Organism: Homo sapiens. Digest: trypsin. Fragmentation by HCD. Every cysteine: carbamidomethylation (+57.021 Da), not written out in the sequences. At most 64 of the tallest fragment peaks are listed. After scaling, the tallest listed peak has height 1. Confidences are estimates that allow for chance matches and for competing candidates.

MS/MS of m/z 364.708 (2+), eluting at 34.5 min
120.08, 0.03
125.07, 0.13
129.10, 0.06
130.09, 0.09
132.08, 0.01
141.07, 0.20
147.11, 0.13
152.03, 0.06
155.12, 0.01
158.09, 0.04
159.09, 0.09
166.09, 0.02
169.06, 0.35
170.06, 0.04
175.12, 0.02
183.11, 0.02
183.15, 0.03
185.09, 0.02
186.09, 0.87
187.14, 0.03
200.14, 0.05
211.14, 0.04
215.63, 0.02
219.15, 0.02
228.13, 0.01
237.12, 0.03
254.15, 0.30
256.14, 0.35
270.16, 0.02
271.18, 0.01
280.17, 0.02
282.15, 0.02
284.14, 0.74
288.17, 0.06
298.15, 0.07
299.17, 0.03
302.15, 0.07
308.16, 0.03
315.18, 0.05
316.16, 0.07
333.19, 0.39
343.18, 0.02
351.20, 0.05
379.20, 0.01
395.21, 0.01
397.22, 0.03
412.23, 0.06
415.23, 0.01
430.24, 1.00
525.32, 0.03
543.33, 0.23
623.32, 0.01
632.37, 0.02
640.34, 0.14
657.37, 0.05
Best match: ANIPWK [firm, 99%]
PTMs: none | Molecular formula: C35H53N9O8 | Calculated mass: 727.4017 Da | Matched intensity: 79% | Protein match: Pre-mRNA-processing-splicing factor 8 (PRPF8, Q6P2Q9) | Location: 722-727
Annotated peaks:
| m/z | ion |
|---|---|
| 430.24 | y(3) |
| 186.09 | b(2) |
| 284.14 | int. PW |
| 333.19 | y(2) |
| 169.06 | b(2)-17 |
| 256.14 | int. PW-28 |
| 543.33 | y(4) |
| 640.34 | y(5)-17 |
| 147.11 | y(1) |
| 159.09 | immonium W |
| 130.09 | y(1)-17 |
| 316.16 | y(2)-17 |
| 129.10 | y(1)-18 |
| 412.23 | y(3)-18 |
| 315.18 | y(2)-18 |
| 657.37 | y(5) |
| 200.14 | int. NI-28 |
| 158.09 | a(2) |
| 211.14 | int. IP |
| 525.32 | y(4)-18 |
| 183.15 | int. IP-28 |
| 397.22 | int. IPW |
| 299.17 | b(3) |
| 282.15 | b(3)-17 |
| 379.20 | b(4)-17 |
| 271.18 | a(3) |
| 228.13 | int. NI |